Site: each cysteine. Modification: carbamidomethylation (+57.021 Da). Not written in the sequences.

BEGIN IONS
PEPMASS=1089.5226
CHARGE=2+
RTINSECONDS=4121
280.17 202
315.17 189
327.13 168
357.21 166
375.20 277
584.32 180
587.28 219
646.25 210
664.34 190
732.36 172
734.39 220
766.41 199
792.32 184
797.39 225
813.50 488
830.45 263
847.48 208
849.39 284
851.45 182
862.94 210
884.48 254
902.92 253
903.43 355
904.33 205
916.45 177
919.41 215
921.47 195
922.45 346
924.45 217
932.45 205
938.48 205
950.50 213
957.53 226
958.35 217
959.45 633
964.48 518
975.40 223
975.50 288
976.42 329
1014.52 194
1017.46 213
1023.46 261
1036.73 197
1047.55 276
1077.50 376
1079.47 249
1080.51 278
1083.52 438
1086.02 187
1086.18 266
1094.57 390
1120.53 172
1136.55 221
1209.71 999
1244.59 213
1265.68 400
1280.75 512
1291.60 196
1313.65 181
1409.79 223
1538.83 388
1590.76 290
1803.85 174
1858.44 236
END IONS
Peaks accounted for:
y17++ 959.45
precursor-H2O++ 1080.51
b3 375.20
b5 587.28
y8 919.41
b16 1803.85
Call: FLNPDPISFLDNDVSEAER
Estimated probability: 40%
Measured neutral mass: 2177.031 Da

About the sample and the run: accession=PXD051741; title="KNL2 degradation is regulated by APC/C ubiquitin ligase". Species of origin: Arabidopsis thaliana. The sample: extract: IgG bead affinity purification, in-gel tryptic digest. Peptides were produced with trypsin as the protease. Measurements were performed with maXis as the instrument.